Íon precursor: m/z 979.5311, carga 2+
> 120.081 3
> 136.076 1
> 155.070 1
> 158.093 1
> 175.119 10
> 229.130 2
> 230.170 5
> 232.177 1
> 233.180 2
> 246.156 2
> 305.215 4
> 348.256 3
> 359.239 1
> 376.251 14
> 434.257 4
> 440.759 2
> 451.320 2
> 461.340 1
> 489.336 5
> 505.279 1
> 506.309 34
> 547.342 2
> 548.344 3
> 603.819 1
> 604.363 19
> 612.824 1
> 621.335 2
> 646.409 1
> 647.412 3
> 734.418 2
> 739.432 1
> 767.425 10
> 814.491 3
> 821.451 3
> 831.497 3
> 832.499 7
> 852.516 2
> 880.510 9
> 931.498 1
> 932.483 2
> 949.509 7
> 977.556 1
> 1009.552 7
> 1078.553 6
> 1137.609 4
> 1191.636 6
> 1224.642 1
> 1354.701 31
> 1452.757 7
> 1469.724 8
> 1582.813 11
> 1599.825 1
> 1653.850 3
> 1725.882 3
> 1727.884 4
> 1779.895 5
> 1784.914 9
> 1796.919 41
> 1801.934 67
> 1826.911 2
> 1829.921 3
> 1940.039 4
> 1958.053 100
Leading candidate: (tmtpro)-ALDYIEQSLDFLAR
Confidence: 0.99
Mods: a TMTpro tag on the N-terminus; Molecular formula: C83[13C]7H141N19[15N]2O27; Theoretical neutral mass: 1957.0481 Da; Precursor error: -0.2 ppm; Matched intensity: 63%; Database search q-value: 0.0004; Protein match: Tetratricopeptide repeat protein 37 isoform X1 (TTC37, A0A9F2NQH1)
Peaks accounted for: 175.119 [y1] | 246.156 [y2] | 359.239 [y3] | 506.309 [y4] | 621.335 [y5] | 734.418 [y6] | 821.451 [y7] | 949.509 [y8] | 1078.553 [y9] | 1191.636 [y10] | 1354.701 [y11] | 1469.724 [y12] | 1582.813 [y13] | 376.251 [b1] | 489.336 [b2] | 604.363 [b3] | 767.425 [b4] | 880.510 [b5] | 1009.552 [b6] | 1137.609 [b7] | 1224.642 [b8] | 1452.757 [b10] | 1599.825 [b11] | 158.093 [y1-NH3] | 229.130 [y2-NH3] | 931.498 [y8-H2O] | 932.483 [y8-NH3] | 348.256 [a1] | 461.340 [a2] | 739.432 [a4] | 852.516 [a5] | 1958.053 [parent] | 120.081 [immonium F] | 136.076 [immonium Y] | 305.215 [tag ion]

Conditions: Organism of origin: Python bivittatus. Conditions of this sample: material: heart ventricle tissue; mixed: pooled feeding timepoints (TMT multiplex). The protease used was trypsin. These spectra were measured on Q Exactive HF-X. Peaks come from MaxQuant's processed lists, in which most multiply charged fragments are given as 1+.